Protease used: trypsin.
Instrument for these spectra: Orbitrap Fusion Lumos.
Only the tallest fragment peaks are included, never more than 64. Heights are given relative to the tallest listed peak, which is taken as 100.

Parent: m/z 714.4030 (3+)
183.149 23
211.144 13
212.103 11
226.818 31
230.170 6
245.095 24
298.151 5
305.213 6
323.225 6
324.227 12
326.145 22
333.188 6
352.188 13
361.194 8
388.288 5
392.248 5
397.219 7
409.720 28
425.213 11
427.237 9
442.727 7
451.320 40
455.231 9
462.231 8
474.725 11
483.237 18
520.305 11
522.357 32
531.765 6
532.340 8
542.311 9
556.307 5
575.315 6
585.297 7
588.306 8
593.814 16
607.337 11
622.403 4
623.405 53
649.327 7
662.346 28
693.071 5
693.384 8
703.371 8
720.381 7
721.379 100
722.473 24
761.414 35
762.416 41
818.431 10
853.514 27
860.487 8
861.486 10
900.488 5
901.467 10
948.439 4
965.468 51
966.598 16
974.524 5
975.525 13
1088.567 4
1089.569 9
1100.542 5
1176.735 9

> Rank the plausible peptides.
- [+304.2071]-SQSNPM[+15.9949]PIIMVTAK[+304.2071], probability 99%

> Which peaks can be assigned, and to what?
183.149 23 PI-CO internal
211.144 13 PI internal
212.103 11 NP internal
226.818 31 n/a
230.170 6 n/a
245.095 24 PM[+15.9949] internal
298.151 5 n/a
305.213 6 cleaved tag
323.225 6 n/a
324.227 12 PII internal
326.145 22 n/a
333.188 6 n/a
352.188 13 n/a
361.194 8 n/a
388.288 5 n/a
392.248 5 b1
397.219 7 n/a
409.720 28 n/a
425.213 11 n/a
427.237 9 n/a
442.727 7 n/a
451.320 40 y1
455.231 9 PM[+15.9949]PI internal
462.231 8 n/a
474.725 11 n/a
483.237 18 n/a
520.305 11 b2
522.357 32 y2
531.765 6 n/a
532.340 8 n/a
542.311 9 n/a
556.307 5 n/a
575.315 6 n/a
585.297 7 n/a
588.306 8 n/a
593.814 16 n/a
607.337 11 b3
622.403 4 n/a
623.405 53 y3
649.327 7 n/a
662.346 28 n/a
693.071 5 precursor-CH4SO^3
693.384 8 a4
703.371 8 b4-H2O
720.381 7 n/a
721.379 100 b4
722.473 24 y4
761.414 35 n/a
762.416 41 n/a
818.431 10 b5
853.514 27 y5
860.487 8 n/a
861.486 10 n/a
900.488 5 n/a
901.467 10 b6-CH4SO
948.439 4 b6-NH3
965.468 51 b6
966.598 16 y6
974.524 5 n/a
975.525 13 n/a
1088.567 4 n/a
1089.569 9 n/a
1100.542 5 n/a
1176.735 9 y8

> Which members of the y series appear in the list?
y1, y2, y3, y4, y5, y6 and y8.

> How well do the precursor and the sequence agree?
theoretical_mz=714.4033; error=-0.4 ppm.

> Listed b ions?
b1, b2, b3, b4, b5 and b6.